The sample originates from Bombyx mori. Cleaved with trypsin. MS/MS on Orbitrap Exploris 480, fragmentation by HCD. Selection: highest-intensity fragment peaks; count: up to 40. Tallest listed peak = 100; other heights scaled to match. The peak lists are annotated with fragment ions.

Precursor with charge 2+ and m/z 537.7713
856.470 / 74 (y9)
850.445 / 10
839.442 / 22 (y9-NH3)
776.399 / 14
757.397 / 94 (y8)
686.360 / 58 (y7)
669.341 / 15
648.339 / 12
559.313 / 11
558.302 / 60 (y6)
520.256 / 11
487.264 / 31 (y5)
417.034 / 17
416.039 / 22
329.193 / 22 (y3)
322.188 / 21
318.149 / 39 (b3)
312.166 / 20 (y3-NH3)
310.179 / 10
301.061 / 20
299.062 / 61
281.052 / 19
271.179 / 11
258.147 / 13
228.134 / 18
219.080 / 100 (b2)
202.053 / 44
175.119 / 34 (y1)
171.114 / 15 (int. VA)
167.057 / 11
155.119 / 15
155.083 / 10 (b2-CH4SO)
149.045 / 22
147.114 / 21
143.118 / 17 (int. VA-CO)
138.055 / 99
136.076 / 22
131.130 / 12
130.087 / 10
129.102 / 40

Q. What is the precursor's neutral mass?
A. By the relation M = (m/z − 1.00728) × 2, M is 1073.528 Da.

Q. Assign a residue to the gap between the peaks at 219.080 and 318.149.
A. The difference is 99.069, which corresponds to valine (V), residue mass 99.068.

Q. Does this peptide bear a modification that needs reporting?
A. Yes: oxidation on M2.

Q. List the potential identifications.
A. AM(+15.99)VAQASAPGR
Confidence: firm

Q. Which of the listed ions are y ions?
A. y1, y3, y5, y6, y7, y8 and y9.

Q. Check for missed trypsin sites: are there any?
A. No missed cleavages.

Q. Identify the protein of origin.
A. RRM domain-containing protein (A0A8R2HN38), residues 594 to 604 (not unique: other genes encoding it, 6).